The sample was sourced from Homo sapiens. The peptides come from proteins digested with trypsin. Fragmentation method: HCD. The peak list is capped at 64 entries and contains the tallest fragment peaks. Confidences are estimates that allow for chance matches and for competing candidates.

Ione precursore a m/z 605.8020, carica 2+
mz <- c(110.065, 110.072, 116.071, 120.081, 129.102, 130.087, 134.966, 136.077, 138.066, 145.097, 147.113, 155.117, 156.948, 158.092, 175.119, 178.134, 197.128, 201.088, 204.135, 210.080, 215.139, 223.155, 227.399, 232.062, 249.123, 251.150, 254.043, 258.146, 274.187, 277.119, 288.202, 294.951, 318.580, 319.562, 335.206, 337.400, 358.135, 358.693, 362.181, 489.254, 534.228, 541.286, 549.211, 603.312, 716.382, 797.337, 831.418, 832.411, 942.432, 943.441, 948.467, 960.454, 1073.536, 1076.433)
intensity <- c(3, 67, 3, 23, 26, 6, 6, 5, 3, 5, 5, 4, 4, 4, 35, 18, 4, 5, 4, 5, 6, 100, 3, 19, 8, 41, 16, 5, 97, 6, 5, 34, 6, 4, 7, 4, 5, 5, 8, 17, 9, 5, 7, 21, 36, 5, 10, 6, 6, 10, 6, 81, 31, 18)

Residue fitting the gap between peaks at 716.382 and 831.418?
With a residue mass of 115.027, aspartate (D) matches the gap of 115.036.

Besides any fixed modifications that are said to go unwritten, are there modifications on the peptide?
Yes, it is modified: deamidation on Q3.

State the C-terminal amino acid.
That is arginine (R).

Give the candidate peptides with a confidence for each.
HIQ[Deamidated]DLNWQR, very strong

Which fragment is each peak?
175.12 = y1; 489.25 = y3; 716.38 = y5; 358.69 = y5^2; 831.42 = y6; 960.45 = y7; 1073.54 = y8; 251.15 = b2; 158.09 = y1-NH3; 942.43 = y7-H2O; 943.44 = y7-NH3; 362.18 = b3-H2O; 223.16 = a2; 110.07 = imm. H

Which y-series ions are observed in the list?
y1, y3, y5, y6, y7 and y8.

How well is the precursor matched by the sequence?
The mass error is +0.3 ppm, as the calculated m/z is 605.8018.

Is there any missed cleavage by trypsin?
No missed sites.

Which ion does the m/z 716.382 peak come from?
Identity of m/z 716.382: y5 - the last 5 residues (LNWQR), charge 1+.